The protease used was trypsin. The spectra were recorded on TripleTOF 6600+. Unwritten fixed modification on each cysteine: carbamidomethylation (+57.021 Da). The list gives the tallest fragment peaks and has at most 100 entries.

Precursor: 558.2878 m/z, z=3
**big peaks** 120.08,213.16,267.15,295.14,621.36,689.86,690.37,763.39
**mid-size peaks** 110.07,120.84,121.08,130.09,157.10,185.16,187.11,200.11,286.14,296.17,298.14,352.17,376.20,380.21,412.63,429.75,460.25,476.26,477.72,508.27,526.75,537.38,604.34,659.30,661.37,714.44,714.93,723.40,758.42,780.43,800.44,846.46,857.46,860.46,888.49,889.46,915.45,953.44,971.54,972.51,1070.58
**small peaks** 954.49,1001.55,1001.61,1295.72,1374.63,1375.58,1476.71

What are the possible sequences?
1) FFGGGHVNHVLFWR (almost certain, 99%)

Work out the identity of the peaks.
110.07 imm(H), 120.08 imm(F), 213.16 internal VL, 267.15 a2+, 295.14 b2+, 352.17 b3+, 508.27 y3+, 526.75 b10++, 604.34 y9++, 621.36 y4+, 689.86 y12++, 763.39 y13++, 953.44 b9+, 954.49 y7-NH3+, 971.54 y7+, 1070.58 y8+